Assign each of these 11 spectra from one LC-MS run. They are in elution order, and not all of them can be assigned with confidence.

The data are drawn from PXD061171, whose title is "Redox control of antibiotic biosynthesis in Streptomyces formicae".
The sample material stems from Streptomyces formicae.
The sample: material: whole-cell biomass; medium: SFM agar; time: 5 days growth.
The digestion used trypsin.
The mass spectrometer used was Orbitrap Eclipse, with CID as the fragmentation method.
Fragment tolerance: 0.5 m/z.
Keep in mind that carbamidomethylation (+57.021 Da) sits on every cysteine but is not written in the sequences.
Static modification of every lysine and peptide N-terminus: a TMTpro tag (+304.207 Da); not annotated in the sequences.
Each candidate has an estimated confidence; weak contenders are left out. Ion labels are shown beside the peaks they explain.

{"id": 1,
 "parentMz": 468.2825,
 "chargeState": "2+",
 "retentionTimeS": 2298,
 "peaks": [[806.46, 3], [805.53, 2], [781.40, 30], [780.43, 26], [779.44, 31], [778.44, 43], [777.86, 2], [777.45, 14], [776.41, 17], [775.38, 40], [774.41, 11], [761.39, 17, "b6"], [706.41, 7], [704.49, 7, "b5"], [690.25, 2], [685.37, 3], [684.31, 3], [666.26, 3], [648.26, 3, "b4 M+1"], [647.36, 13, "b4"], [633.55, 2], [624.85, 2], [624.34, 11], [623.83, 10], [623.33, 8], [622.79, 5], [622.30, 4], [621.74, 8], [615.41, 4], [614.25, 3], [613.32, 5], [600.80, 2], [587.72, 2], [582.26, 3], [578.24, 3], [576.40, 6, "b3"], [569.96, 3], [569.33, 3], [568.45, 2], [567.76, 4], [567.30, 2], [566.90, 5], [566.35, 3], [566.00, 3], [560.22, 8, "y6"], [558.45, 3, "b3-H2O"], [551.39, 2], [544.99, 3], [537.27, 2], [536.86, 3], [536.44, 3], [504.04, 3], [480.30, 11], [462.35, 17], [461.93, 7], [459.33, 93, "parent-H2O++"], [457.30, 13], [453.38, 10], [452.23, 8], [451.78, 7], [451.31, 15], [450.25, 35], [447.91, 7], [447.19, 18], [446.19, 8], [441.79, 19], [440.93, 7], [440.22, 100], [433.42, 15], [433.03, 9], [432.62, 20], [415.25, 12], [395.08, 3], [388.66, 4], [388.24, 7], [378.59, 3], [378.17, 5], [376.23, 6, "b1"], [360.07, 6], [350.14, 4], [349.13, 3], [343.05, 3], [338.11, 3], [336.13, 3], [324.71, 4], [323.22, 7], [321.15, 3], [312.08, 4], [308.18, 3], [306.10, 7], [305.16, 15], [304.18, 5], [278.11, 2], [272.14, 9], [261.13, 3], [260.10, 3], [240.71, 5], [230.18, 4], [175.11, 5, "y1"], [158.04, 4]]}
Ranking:
* ASLAGGR - weak, 60%

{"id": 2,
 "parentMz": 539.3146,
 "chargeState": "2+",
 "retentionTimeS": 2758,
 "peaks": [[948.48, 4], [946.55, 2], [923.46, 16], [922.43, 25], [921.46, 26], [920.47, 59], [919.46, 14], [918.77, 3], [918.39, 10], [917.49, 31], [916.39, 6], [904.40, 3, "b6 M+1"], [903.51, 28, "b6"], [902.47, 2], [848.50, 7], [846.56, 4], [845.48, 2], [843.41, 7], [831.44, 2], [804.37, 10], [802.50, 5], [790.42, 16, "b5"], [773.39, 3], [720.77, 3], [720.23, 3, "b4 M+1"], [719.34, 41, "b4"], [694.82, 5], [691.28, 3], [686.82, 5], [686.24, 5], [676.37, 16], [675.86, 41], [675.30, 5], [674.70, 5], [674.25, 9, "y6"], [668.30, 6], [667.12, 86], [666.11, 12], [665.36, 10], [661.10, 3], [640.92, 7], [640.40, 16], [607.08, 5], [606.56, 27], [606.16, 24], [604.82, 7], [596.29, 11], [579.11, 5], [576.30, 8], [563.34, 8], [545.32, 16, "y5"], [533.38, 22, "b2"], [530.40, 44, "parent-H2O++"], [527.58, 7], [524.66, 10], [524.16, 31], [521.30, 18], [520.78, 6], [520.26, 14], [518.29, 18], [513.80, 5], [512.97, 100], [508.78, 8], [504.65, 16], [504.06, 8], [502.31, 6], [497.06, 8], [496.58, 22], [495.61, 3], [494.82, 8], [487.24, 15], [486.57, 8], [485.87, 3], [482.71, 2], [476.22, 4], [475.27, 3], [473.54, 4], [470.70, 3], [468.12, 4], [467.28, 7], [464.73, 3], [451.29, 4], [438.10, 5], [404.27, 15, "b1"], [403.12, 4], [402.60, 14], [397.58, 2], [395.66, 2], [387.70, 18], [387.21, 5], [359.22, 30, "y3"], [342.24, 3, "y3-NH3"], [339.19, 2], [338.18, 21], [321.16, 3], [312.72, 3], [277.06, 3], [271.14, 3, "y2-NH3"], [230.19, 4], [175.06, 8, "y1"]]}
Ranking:
* VEGEALR - very weak, 30%

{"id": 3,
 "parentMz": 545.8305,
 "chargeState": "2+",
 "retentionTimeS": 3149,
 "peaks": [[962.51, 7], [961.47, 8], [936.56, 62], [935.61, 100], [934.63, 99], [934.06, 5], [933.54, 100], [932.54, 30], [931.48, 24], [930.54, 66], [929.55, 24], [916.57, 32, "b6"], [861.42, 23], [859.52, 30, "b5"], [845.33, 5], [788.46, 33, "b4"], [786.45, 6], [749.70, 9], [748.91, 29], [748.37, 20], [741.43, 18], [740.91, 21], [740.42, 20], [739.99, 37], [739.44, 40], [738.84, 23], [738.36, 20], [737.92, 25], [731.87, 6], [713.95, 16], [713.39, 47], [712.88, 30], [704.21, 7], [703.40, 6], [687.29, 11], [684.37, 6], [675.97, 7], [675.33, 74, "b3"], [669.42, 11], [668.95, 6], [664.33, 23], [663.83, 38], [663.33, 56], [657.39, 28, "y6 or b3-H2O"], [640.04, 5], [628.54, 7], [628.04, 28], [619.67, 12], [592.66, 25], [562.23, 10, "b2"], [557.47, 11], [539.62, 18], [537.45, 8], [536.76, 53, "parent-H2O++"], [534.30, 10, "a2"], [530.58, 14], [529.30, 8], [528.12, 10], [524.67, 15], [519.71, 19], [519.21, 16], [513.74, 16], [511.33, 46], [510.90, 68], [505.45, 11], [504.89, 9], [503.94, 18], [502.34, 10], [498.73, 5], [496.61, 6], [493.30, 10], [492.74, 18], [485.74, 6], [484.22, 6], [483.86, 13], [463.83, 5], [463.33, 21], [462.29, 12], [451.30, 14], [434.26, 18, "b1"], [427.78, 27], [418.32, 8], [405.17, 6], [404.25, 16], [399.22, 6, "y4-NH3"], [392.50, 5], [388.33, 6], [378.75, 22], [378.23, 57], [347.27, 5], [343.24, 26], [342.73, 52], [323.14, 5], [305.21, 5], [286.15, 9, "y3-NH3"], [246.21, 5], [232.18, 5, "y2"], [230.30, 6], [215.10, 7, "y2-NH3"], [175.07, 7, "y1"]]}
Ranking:
* EQILAGR - weak, 60%
* EQLIAGR - very weak, 5%
Leucine and isoleucine cannot be told apart here.

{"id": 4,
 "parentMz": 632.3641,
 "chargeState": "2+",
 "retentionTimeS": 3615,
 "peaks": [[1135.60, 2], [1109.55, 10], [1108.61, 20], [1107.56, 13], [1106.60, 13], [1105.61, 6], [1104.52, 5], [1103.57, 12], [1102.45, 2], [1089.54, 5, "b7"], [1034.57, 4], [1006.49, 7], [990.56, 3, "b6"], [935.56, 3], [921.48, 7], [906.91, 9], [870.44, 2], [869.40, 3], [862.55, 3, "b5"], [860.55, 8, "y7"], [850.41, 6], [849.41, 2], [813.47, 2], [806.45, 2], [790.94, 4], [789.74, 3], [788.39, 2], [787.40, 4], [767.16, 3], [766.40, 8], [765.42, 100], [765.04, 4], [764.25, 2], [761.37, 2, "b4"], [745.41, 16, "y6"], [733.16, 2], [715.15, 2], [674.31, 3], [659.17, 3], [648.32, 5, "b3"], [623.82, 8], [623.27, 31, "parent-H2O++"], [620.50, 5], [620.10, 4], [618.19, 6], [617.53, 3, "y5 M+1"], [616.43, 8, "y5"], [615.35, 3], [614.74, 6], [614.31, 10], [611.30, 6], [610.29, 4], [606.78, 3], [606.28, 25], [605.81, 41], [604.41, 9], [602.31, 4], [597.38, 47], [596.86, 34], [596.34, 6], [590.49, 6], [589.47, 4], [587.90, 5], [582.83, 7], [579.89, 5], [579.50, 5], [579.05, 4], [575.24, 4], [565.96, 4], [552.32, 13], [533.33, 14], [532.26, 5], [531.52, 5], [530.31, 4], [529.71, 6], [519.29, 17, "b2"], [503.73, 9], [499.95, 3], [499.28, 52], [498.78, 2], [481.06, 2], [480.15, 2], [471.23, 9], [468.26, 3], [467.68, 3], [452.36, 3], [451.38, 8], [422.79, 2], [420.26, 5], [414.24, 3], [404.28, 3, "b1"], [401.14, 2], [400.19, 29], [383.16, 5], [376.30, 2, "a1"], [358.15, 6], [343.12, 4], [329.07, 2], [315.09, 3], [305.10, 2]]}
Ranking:
* VDELTQVR - strong, 85%
Theoretical neutral mass: 1262.7155 Da | Organism: Streptomyces formicae | Order not shown by the fragments: none

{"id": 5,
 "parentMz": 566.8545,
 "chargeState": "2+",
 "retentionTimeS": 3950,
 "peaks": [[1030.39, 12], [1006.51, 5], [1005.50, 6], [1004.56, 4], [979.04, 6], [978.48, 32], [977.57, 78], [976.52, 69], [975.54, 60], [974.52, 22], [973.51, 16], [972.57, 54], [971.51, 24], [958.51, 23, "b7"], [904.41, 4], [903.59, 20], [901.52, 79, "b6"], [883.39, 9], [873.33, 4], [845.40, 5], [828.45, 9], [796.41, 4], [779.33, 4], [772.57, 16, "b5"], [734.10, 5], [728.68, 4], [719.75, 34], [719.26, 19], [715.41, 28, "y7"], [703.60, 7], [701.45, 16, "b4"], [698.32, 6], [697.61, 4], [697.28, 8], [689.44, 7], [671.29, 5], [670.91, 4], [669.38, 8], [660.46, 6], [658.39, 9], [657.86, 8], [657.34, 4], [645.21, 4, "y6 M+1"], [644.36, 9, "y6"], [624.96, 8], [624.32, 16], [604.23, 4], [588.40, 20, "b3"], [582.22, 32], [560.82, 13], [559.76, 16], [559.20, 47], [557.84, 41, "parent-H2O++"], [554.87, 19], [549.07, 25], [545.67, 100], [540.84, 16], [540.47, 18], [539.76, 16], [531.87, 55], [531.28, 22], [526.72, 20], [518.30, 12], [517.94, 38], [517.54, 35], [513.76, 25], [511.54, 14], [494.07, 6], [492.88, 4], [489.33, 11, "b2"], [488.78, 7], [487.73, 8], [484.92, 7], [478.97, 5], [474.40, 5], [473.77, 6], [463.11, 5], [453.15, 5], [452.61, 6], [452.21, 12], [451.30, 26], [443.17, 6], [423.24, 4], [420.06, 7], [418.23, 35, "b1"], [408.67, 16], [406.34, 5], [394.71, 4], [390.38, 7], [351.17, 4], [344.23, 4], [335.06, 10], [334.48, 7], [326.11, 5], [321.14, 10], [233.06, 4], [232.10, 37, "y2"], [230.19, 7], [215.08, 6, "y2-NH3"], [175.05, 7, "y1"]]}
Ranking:
* LAVIAEGR - strong, 95%
Theoretical neutral mass: 1131.6936 Da | Organism: Streptomyces formicae | Order not shown by the fragments: none

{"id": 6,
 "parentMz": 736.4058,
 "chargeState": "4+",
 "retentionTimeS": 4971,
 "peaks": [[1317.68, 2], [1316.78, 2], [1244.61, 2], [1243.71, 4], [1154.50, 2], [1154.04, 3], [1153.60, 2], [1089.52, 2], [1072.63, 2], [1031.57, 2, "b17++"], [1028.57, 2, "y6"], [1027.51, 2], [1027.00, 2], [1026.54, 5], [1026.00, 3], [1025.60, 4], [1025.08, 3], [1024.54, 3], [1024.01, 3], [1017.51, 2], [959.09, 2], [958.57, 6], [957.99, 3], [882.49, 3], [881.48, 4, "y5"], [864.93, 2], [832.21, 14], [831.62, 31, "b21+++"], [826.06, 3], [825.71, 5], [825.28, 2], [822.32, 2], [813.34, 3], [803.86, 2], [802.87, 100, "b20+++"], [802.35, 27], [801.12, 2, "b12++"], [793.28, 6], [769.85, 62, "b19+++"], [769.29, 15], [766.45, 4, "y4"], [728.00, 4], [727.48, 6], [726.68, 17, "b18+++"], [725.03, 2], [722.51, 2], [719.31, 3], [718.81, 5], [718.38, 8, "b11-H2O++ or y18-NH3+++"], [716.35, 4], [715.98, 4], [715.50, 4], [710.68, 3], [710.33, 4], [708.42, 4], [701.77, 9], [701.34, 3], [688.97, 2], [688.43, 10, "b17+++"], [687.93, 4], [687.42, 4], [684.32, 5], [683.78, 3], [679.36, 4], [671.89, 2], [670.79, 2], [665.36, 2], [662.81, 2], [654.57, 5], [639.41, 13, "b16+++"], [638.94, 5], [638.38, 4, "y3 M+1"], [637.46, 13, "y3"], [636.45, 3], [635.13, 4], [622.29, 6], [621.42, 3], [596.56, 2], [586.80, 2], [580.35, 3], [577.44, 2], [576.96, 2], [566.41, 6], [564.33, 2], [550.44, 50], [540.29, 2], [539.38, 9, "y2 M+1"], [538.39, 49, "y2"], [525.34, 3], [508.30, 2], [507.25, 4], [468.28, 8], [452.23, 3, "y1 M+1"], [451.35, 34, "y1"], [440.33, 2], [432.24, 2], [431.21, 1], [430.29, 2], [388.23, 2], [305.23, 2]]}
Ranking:
* RLSLAPGHAVFFGAGEFDEVSK - strong, 90%
Theoretical neutral mass: 2941.5947 Da | Organism: Streptomyces formicae | Order not shown by the fragments: R1-F12, G13-E16

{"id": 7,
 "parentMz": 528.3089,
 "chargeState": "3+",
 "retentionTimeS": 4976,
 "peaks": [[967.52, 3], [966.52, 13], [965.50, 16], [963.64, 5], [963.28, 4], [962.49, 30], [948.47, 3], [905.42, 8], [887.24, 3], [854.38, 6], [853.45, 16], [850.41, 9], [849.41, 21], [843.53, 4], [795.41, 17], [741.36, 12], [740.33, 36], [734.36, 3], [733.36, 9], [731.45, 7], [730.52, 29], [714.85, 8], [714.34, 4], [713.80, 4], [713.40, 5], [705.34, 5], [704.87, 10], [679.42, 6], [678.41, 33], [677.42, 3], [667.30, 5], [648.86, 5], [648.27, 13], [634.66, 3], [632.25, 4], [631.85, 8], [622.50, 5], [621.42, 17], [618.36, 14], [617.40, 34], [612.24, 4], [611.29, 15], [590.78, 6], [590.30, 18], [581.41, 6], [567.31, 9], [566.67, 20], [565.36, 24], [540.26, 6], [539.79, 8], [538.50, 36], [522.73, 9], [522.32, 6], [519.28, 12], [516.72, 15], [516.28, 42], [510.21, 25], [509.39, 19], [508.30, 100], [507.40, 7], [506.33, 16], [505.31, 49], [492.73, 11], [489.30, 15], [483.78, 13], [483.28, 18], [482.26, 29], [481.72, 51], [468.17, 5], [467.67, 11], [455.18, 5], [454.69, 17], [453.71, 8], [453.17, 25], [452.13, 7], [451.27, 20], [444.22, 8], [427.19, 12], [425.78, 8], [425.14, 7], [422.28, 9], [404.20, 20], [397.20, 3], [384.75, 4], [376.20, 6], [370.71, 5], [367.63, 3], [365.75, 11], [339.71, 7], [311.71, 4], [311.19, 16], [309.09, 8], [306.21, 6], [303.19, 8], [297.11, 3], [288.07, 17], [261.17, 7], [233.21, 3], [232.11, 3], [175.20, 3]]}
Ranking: unidentified

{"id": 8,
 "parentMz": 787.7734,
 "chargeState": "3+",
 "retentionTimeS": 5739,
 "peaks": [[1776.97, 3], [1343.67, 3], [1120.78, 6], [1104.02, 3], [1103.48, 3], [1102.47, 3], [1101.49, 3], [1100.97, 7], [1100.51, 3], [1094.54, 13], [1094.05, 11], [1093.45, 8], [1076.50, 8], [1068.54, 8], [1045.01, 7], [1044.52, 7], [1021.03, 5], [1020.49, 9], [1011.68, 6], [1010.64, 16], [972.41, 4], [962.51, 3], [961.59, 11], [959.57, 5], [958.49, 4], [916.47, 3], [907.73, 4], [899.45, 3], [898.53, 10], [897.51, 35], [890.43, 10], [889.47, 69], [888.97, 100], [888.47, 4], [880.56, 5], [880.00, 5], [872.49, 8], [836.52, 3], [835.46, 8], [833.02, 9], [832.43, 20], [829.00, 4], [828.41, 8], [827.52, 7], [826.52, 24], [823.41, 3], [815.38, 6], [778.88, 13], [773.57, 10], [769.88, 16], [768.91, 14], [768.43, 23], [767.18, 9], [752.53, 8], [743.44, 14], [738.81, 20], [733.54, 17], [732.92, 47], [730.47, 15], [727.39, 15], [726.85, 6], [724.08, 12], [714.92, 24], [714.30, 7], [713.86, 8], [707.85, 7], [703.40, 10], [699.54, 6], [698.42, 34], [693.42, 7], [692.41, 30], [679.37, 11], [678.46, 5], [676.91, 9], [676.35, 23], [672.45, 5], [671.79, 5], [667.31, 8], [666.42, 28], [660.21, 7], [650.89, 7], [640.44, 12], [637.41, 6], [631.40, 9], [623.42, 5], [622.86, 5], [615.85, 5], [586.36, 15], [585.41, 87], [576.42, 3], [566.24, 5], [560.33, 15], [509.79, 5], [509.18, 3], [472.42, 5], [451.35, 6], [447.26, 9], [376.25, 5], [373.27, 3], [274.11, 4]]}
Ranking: unidentified

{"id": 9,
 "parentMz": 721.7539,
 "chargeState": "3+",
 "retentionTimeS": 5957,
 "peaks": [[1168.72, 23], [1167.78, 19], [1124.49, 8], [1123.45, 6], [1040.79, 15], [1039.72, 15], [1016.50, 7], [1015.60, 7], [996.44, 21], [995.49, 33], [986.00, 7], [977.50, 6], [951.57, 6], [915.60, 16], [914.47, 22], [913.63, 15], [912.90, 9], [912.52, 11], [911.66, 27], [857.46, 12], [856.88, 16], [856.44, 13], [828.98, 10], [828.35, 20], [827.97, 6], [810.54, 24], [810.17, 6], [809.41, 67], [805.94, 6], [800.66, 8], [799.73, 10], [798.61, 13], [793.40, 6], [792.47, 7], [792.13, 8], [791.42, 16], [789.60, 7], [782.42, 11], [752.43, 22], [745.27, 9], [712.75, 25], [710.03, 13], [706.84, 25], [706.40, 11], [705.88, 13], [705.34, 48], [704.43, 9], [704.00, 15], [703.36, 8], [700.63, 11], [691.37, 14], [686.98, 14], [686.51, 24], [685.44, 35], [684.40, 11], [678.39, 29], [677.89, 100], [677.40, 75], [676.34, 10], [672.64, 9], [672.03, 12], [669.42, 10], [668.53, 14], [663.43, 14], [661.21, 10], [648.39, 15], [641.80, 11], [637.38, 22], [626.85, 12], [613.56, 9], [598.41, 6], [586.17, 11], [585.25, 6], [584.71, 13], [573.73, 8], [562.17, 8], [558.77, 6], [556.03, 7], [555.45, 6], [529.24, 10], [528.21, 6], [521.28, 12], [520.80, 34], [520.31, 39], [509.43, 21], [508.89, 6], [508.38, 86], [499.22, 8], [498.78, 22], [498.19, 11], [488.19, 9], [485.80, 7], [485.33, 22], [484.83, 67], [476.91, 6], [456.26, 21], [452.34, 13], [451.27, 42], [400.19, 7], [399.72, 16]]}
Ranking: no confident match

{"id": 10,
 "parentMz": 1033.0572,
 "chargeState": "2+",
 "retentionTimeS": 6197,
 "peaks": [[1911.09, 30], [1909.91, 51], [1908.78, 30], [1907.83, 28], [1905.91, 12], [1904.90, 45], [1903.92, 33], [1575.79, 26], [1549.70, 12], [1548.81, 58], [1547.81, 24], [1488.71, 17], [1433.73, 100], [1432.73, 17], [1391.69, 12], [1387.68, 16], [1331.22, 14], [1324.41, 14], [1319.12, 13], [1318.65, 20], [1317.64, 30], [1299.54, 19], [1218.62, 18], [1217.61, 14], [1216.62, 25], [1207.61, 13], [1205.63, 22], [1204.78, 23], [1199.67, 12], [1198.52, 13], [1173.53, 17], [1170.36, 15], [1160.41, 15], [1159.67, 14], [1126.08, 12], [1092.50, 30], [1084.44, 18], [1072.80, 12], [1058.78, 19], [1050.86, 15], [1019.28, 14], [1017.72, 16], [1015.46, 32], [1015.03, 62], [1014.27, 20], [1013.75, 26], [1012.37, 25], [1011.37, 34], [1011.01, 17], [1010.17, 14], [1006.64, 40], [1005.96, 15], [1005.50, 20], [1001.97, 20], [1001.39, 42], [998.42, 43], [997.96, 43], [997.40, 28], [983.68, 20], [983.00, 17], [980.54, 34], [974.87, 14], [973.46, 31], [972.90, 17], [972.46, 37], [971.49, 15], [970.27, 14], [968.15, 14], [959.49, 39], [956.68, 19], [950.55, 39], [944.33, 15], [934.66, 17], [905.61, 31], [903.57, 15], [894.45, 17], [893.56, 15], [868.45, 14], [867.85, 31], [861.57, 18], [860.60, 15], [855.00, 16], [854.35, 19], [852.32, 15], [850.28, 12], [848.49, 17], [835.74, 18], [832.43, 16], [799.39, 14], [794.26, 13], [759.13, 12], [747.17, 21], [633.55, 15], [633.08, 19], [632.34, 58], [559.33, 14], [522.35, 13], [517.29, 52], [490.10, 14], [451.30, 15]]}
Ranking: unidentified

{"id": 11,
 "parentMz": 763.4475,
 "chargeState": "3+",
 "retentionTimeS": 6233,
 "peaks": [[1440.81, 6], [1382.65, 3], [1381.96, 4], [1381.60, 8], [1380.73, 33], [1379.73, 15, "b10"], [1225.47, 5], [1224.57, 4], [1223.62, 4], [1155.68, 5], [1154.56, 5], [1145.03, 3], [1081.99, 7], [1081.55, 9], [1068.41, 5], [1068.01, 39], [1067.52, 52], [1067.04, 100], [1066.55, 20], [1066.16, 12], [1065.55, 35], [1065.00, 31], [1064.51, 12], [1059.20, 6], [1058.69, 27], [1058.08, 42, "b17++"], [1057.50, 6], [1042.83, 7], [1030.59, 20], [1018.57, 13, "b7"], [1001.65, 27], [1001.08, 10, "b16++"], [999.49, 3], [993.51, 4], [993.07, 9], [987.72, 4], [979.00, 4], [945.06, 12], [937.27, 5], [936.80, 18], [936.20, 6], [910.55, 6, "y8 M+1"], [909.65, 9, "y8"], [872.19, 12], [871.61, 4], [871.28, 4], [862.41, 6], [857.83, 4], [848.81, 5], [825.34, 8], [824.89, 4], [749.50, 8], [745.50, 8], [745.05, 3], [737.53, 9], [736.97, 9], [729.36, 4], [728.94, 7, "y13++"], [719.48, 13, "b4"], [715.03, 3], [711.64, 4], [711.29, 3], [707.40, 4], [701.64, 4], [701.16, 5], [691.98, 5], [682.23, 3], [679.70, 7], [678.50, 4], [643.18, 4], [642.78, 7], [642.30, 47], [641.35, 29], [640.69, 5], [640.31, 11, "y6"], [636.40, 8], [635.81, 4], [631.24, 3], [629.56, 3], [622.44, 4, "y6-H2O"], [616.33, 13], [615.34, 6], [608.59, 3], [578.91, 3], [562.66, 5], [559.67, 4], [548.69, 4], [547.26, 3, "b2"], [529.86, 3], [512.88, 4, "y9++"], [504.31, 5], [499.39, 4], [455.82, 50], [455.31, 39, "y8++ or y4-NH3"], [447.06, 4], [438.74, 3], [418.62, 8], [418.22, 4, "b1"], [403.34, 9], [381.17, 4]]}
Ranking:
* IETAIGEVFDLRPAAIIR - strong, 90%
Theoretical neutral mass: 2287.3225 Da | Organism: Streptomyces formicae | Order not shown by the fragments: T3-A4, G6-E7, V8-F9, L11-R12, P13-I16